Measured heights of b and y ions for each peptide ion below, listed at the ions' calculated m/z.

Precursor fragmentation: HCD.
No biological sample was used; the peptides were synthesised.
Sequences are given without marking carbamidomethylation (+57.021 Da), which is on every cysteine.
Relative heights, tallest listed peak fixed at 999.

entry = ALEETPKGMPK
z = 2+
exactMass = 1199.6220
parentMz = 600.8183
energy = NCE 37
#m/z (Th)	norm. int.	label
147.113	220	y1
185.128	999	b2
244.166	879	y2
314.171	180	b3
329.191	90	y6(2+)
375.206	70	y3
379.715	70	y7(2+)
432.228	320	y4
443.214	50	b4
444.236	30	y8(2+)
508.758	90	y9(2+)
544.261	50	b5
560.323	140	y5
565.300	70	y10(2+)
641.314	50	b6
657.375	999	y6
758.423	400	y7
826.430	90	b8
887.466	400	y8
957.471	100	b9
1016.508	539	y9
1129.592	20	y10

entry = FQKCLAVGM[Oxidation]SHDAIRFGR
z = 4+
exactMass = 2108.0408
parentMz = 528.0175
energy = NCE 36
#m/z (Th)	norm. int.	label
175.119	250	y1
232.140	30	y2
276.134	300	b2
324.510	50	y8(3+)
353.521	40	y9(3+)
360.219	410	y6(2+)
374.694	30	b6(2+)
379.209	110	y3
417.733	140	y7(2+)
421.540	200	y11(3+)
454.563	50	y12(3+)
478.242	60	y13(3+)
486.262	340	y8(2+)
529.778	669	y9(2+)
564.260	140	b4
603.296	180	y10(2+)
611.979	110	y16(3+)
631.807	999	y11(2+)
677.344	110	b5
681.341	360	y12(2+)
716.859	370	y13(2+)
719.431	210	y6
748.381	200	b6
773.401	170	y14(2+)
853.417	140	y15(2+)

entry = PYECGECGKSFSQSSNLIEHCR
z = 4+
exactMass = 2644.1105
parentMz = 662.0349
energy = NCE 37
#m/z (Th)	norm. int.	label
175.119	140	y1
236.608	80	y3(2+)
261.123	320	b2
301.129	40	y4(2+)
335.150	230	y2
357.671	60	y5(2+)
390.166	220	b3
414.213	40	y6(2+)
472.209	529	y3
514.751	30	y8(2+)
550.197	80	b4
558.267	30	y9(2+)
584.724	50	b10(2+)
601.251	999	y4
607.218	60	b5
714.335	849	y5
736.261	140	b6
765.803	30	b13(2+)
827.419	250	y6
896.291	30	b7
909.857	50	b16(2+)
941.462	190	y7
1028.494	150	y8
1115.526	180	y9
1128.483	50	y19(2+)
1330.617	40	y11